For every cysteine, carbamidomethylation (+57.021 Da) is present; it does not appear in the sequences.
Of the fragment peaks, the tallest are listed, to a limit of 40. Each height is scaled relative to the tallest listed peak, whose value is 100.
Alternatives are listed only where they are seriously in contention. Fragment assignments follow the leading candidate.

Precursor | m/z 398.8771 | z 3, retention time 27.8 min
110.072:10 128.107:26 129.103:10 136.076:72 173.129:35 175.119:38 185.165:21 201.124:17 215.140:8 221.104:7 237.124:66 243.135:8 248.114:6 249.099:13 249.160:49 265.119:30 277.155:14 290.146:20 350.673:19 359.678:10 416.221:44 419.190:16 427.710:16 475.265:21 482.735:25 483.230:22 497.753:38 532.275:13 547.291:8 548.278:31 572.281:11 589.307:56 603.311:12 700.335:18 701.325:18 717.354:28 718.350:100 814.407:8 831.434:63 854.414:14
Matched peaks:
175.12 y1+
290.15 y2+
475.27 y4+
589.31 y5+
718.35 y6+
359.68 y6++
831.43 y7+
416.22 y7++
497.75 y8++
548.28 y9++
201.12 b2+
572.28 y5-NH3+
700.34 y6-H2O+
701.33 y6-NH3+
350.67 y6-H2O++
814.41 y7-NH3+
173.13 a2+
215.14 internal-LQ[Deamidated]-CO
237.12 internal-TY-CO
243.14 internal-LQ[Deamidated]
249.16 internal-YL-CO
265.12 internal-TY
277.16 internal-YL
136.08 Imm-Y
Proposed sequence: VTYLQ[Deamidated]NGKDR (0.95)
Mods: deamidation on Q5 | Elemental formula: C51H83N15O18 | Monoisotopic mass: 1193.6041 Da | Mass error: +4.5 ppm | Cleavages seen: 8 of 9 | From protein: Low affinity immunoglobulin gamma Fc region receptor III-B (FCGR3B, O75015) | Organism: Homo sapiens | Neutral mass: 1193.609 Da | Order not fixed by the main ion series: G7-K8

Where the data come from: The specimen is from Homo sapiens. Proteins were cut into peptides with trypsin. Fragmentation | HCD.